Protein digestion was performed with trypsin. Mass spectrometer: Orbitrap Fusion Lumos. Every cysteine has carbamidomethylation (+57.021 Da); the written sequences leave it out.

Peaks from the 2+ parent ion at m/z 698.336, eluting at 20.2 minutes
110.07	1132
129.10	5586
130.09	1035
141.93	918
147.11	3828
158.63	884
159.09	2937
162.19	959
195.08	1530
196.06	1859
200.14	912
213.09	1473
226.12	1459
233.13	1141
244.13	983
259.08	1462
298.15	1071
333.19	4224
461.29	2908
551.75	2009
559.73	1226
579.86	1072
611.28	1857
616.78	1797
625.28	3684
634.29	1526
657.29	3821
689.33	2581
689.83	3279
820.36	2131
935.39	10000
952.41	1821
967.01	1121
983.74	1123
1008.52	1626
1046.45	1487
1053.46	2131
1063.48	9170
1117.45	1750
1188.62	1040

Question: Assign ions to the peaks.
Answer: 147.11 y1 +K, 333.19 y2 +W, 461.29 y3 +K, 657.29 b5, 820.36 b6 +Y, 935.39 b7 +D, 1063.48 b8 +K, 625.28 b9(2+) +W, 129.10 y1-18, 130.09 y1-17, 611.28 y9-18(2+), 1046.45 b8-17, 689.33 precursor-18(2+), 689.83 precursor-17(2+), 244.13 int DK, 159.09 immonium W

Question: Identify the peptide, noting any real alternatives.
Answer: RQQEDYDKWK
Probability correct: 99%

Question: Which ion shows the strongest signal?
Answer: The peak at m/z 935.39 comes from b7, that is, the first 7 residues (RQQEDYD), charge 1+.

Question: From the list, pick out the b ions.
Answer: b5, b6, b7, b8 and b9.

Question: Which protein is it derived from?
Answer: SbsA Ig-like domain-containing protein (CTM46_01715, A0A2D3LI35), residues 381 to 390; it is shared, with other genes numbering 12.